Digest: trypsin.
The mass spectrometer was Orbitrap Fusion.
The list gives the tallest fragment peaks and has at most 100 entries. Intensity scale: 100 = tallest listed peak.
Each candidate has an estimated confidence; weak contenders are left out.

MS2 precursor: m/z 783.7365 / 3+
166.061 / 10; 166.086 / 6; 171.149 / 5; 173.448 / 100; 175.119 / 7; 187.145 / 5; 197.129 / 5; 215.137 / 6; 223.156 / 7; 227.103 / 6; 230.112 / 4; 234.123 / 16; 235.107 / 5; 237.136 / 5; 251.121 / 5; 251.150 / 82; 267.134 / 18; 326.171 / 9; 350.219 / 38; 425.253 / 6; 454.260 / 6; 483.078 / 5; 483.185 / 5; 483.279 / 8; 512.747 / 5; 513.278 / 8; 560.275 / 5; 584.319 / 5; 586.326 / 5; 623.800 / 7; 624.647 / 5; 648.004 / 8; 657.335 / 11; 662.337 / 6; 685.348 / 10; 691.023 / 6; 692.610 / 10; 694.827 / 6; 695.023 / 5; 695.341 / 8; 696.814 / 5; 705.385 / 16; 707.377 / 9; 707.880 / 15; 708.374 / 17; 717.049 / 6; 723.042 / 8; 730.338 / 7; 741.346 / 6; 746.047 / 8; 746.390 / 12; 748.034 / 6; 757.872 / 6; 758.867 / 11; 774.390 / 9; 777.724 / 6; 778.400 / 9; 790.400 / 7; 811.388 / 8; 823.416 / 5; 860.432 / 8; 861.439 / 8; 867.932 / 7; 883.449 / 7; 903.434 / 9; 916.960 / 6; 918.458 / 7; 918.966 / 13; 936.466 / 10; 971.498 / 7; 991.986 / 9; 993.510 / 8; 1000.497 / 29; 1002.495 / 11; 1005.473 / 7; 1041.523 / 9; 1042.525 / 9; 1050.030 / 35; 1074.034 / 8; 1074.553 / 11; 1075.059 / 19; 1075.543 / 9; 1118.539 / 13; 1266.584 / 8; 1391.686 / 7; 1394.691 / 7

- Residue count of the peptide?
  Length: 21 residues.

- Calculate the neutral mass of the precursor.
  A neutral mass of 2348.188 Da follows from (m/z − 1.00728) × 3.

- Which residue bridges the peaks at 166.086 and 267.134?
  Difference 101.048, in line with threonine (T) (residue mass 101.048).

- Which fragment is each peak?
  166.09 (y1), 267.13 (y2), 705.39 (y6), 883.45 (y16++), 918.97 (y17++), 1000.50 (y18++), 1050.03 (y19++), 746.05 (y20+++), 251.15 (b2), 350.22 (b3), 513.28 (b4), 584.32 (b5), 1118.54 (b10), 623.80 (b11++), 758.87 (b14++), 991.99 (y18-NH3++), 1041.52 (y19-NH3++), 223.16 (a2), 326.17 (int(PEV)), 425.25 (int(AQKP))

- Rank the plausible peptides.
  LHVYAGPDHQQAAQKPEVLTF
ID confidence: 99%